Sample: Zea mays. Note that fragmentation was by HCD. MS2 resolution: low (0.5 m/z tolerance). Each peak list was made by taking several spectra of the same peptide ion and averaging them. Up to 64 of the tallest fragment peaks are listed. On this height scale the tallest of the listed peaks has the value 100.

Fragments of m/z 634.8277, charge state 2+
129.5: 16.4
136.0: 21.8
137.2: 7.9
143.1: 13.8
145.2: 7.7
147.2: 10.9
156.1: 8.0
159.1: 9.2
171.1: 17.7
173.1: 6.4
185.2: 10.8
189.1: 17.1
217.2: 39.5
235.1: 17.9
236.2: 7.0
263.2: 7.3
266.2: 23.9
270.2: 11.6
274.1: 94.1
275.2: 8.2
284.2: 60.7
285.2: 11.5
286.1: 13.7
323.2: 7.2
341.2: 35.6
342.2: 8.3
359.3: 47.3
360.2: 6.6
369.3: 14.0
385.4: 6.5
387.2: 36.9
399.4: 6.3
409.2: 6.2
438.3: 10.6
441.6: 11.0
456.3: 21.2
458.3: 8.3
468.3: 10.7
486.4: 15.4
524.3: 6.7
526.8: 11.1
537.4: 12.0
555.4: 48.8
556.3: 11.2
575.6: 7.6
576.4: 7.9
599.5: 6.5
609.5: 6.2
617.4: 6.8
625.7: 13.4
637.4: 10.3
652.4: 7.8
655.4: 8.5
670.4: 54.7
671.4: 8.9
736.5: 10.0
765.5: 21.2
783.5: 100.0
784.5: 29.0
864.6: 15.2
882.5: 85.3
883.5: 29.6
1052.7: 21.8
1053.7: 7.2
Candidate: TDGLVLDVGDHK
Posterior probability: 99%
Modified residues: none; Theoretical neutral mass: 1267.6408 Da; Intensity explained: 73%; Cleavages seen: 10 of 11; Order taken from the database: T1-D2
Annotated peaks: y1 = 147.2; a2 = 189.1; b2 = 217.2; y2-H2O = 266.2; b3 = 274.1; y2 = 284.2; a4 = 359.3; b4-H2O = 369.3; b4 = 387.2; y3 = 399.4; y4-H2O = 438.3; y4 = 456.3; a5 = 458.3; b5-H2O = 468.3; b5 = 486.4; y10(2+) = 526.8; y5-H2O = 537.4; y5 = 555.4; y5 13C = 556.3; y11-H2O(2+) = 575.6; b6 = 599.5; precursor-H2O(2+) = 625.7; y6-H2O = 652.4; y6 = 670.4; y6 13C = 671.4; y7-H2O = 765.5; y7 = 783.5; y7 13C = 784.5; y8-H2O = 864.6; y8 = 882.5; y8 13C = 883.5; y10 = 1052.7; y10 13C = 1053.7